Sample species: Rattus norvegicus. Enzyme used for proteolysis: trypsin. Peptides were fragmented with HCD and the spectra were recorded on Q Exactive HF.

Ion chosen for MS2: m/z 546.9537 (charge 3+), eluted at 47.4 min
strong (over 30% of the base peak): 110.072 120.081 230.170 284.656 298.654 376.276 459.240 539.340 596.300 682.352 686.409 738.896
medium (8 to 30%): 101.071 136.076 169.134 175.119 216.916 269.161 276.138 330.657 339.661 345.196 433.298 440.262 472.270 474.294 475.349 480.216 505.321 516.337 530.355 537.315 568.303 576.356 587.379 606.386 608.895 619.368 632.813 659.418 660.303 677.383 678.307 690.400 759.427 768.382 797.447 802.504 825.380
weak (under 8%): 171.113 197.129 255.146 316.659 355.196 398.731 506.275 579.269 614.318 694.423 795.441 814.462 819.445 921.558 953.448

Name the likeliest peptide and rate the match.
(tmt)-CM(ox)PTFQFYK(tmt)
How sure: 0.99

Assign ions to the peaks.
376.28 y1, 539.34 y2, 686.41 y3, 814.46 y4, 480.22 b2, 678.31 b4, 825.38 b5, 953.45 b6, 797.45 y4-NH3, 614.32 b4-CH4SO, 660.30 b4-H2O, 101.07 immonium Q, 120.08 immonium F, 136.08 immonium Y, 230.17 tag ion